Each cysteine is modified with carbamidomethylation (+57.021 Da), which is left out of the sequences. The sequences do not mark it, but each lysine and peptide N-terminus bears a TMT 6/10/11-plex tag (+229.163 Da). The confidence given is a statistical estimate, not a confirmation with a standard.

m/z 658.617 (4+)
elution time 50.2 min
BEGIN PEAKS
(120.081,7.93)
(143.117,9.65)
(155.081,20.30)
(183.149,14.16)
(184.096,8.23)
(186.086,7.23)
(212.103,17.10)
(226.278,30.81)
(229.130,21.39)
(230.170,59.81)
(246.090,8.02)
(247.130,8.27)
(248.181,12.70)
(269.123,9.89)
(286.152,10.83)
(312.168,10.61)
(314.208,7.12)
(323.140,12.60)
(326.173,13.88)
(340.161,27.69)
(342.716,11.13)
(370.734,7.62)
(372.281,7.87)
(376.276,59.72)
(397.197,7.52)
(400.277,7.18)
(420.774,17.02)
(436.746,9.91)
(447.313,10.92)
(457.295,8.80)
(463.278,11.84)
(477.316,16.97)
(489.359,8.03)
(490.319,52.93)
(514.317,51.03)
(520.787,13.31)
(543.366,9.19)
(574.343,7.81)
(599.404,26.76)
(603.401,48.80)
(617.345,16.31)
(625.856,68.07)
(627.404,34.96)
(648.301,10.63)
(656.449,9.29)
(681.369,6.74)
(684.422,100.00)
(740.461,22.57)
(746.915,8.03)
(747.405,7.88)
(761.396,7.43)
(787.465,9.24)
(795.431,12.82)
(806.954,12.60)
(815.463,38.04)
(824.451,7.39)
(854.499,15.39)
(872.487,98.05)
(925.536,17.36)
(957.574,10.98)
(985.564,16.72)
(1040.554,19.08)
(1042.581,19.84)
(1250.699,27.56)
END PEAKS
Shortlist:
  GLGGIGMGLGPGGQPIDANHLNK (prob. 0.99)
Explained intensity: 76%; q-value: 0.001; Observed mass: 2630.439 Da; Cleavage: one end was not made by the enzyme; Order not fixed by the main ion series: G1-L2, G12-Q14, P15-I16
Ion assignments:
BEGIN PEAKS
(120.081,7.93) <n/a>
(143.117,9.65) <n/a>
(155.081,20.30) <internal-GP>
(183.149,14.16) <n/a>
(184.096,8.23) <n/a>
(186.086,7.23) <internal-GQ>
(212.103,17.10) <internal-GPG>
(226.278,30.81) <n/a>
(229.130,21.39) <n/a>
(230.170,59.81) <whole tag>
(246.090,8.02) <internal-GMG>
(247.130,8.27) <n/a>
(248.181,12.70) <n/a>
(269.123,9.89) <internal-GPGG>
(286.152,10.83) <n/a>
(312.168,10.61) <n/a>
(314.208,7.12) <n/a>
(323.140,12.60) <n/a>
(326.173,13.88) <internal-PID>
(340.161,27.69) <internal-PGGQ>
(342.716,11.13) <n/a>
(370.734,7.62) <y4++>
(372.281,7.87) <a2>
(376.276,59.72) <y1>
(397.197,7.52) <n/a>
(400.277,7.18) <b2>
(420.774,17.02) <n/a>
(436.746,9.91) <n/a>
(447.313,10.92) <n/a>
(457.295,8.80) <b3>
(463.278,11.84) <y6++>
(477.316,16.97) <n/a>
(489.359,8.03) <n/a>
(490.319,52.93) <y2>
(514.317,51.03) <b4>
(520.787,13.31) <y7++>
(543.366,9.19) <n/a>
(574.343,7.81) <n/a>
(599.404,26.76) <a5>
(603.401,48.80) <y3>
(617.345,16.31) <y9-NH3++>
(625.856,68.07) <y9++>
(627.404,34.96) <b5>
(648.301,10.63) <n/a>
(656.449,9.29) <n/a>
(681.369,6.74) <y10-NH3++>
(684.422,100.00) <b6>
(740.461,22.57) <y4>
(746.915,8.03) <y12++>
(747.405,7.88) <n/a>
(761.396,7.43) <n/a>
(787.465,9.24) <a7>
(795.431,12.82) <y13++>
(806.954,12.60) <n/a>
(815.463,38.04) <b7>
(824.451,7.39) <n/a>
(854.499,15.39) <y5>
(872.487,98.05) <b8>
(925.536,17.36) <y6>
(957.574,10.98) <a9>
(985.564,16.72) <b9>
(1040.554,19.08) <y7>
(1042.581,19.84) <b10>
(1250.699,27.56) <y9>
END PEAKS

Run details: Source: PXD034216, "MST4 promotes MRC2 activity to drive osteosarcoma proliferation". Sample species: Homo sapiens. Recorded for this sample: strain: SaOS-2; material: osteosarcoma cells; tmt mix: MST4 overexpression and empty vector control, three replicates each. The digest was prepared with trypsin. Which instrument and fragmentation? Orbitrap Fusion and HCD.